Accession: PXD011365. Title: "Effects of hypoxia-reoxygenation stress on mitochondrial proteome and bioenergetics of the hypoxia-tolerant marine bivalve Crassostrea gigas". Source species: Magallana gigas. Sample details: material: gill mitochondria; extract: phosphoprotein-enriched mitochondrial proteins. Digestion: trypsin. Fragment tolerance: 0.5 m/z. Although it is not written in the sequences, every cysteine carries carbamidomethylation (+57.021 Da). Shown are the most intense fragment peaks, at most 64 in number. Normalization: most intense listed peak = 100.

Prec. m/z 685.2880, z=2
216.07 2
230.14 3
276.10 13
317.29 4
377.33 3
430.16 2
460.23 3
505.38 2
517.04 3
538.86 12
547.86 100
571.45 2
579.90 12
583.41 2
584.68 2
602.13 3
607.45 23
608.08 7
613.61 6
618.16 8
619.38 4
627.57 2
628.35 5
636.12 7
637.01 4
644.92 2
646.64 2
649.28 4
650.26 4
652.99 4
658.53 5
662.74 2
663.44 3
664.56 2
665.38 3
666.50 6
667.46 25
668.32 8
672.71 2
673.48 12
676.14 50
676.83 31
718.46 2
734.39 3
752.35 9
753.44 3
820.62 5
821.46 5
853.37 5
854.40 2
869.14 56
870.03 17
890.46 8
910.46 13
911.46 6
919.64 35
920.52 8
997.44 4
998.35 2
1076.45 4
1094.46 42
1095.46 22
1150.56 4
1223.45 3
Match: CDPSGTSCSTGIK
Conf.: confident
Theoretical neutral mass: 1368.5650 Da
Mass error: -2.6 ppm
Explained intensity: 48%
Backbone bonds with an ion: 9 of 12
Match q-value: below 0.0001
Observed mass: 1368.561 Da
Order not fixed by the main ion series: C1-D2, S9-T10, G11-I12
Explained peaks: y3 (317.29) | y5 (505.38) | y6 (665.38) | y7 (752.35) | y8 (853.37) | y9 (910.46) | y10 (997.44) | y11 (1094.46) | y11²⁺ (547.86) | b2 (276.10) | b4 (460.23) | b5 (517.04) | b6 (618.16) | b12 (1223.45) | y7-H2O (734.39) | y11-H2O (1076.45) | y11-H2O²⁺ (538.86) | precursor-H2O²⁺ (676.14) | y7 isotope (753.44) | y8 isotope (854.40) | y9 isotope (911.46) | y10 isotope (998.35) | y11 isotope (1095.46)